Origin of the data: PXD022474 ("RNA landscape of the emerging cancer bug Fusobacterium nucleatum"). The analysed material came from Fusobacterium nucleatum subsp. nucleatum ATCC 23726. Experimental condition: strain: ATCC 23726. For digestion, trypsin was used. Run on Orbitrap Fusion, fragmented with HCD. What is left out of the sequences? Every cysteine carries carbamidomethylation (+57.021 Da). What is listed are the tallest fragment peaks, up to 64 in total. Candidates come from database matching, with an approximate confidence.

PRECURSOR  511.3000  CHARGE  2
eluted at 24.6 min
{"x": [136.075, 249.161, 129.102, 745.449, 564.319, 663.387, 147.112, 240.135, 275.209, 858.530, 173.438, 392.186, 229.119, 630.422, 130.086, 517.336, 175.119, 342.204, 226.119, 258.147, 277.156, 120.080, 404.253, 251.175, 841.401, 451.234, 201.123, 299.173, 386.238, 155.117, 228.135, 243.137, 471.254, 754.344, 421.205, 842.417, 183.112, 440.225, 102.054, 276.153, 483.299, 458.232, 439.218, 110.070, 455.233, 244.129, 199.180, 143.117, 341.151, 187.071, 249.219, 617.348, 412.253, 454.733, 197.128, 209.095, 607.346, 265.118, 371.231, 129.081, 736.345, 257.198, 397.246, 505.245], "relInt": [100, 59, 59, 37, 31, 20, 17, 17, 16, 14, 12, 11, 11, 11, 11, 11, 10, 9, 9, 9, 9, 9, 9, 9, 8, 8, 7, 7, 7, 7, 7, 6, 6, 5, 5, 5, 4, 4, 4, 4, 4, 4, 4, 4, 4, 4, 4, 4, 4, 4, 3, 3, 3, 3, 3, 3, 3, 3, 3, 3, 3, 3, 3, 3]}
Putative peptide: YLDIIEKK
Confidence in the match: secure, 99%
Theoretical neutral mass: 1020.5855 Da
Precursor mass error: -0.1 ppm
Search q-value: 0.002
Neutral mass: 1020.585 Da
Order not fixed by the main ion series: none
Explained peaks: {"136.075": "immonium Y", "249.161": "a2", "129.102": "y1-H2O", "745.449": "y6", "147.112": "y1", "240.135": "internal EK-H2O", "275.209": "y2", "858.530": "y7", "392.186": "b3", "229.119": "internal LD", "630.422": "y5", "130.086": "y1-NH3", "517.336": "y4", "342.204": "internal LDI", "258.147": "internal EK", "277.156": "b2", "404.253": "y3", "201.123": "internal LD-CO", "386.238": "y3-H2O", "243.137": "internal IE", "102.054": "immonium E", "371.231": "internal IEK", "257.198": "y2-H2O"}